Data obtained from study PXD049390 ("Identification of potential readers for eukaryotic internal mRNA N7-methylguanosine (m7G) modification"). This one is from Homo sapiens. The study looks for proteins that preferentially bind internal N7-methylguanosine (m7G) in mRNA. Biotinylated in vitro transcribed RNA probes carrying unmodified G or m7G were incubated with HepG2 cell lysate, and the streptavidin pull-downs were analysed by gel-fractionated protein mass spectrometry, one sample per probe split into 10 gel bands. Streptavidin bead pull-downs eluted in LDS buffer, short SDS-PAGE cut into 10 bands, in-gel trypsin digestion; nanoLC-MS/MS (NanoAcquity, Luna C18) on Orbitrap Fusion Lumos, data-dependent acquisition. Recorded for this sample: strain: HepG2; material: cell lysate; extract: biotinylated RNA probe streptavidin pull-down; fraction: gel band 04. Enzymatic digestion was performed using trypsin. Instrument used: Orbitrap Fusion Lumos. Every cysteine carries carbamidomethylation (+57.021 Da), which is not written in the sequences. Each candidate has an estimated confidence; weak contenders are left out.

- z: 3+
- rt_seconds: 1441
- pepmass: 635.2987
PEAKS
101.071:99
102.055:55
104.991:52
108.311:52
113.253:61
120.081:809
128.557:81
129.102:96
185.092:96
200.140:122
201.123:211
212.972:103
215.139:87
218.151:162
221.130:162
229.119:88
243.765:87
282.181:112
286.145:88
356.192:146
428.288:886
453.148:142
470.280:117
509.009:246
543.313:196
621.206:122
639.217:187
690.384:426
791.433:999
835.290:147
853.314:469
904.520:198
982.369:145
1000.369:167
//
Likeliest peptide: M[+15.9949]TGM[+15.9949]GEVDFLTFDPIAK [99%]
Mods: oxidation on M1 and oxidation on M4; Share of listed intensity explained: 82%; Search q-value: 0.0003; Protein: TATA box-binding protein-associated factor RNA polymerase I subunit B (TAF1B, Q53T94); Taxon: Homo sapiens; Order taken from the database: M1-M4, G5-E6, V7-D8, P14-I15, A16-K17
Fragment annotation: 102.055 [E immonium], 120.081 [F immonium], 129.102 [y1-H2O], 185.092 [b2-CH4SO], 200.140 [y2-H2O], 201.123 [y2-NH3], 215.139 [LT internal], 218.151 [y2], 229.119 [EV internal], 282.181 [PIA internal], 428.288 [y4], 453.148 [b4], 543.313 [y5], 621.206 [b6-H2O], 639.217 [b6], 690.384 [y6], 791.433 [y7], 835.290 [b8-H2O], 853.314 [b8], 904.520 [y8], 982.369 [b9-H2O], 1000.369 [b9]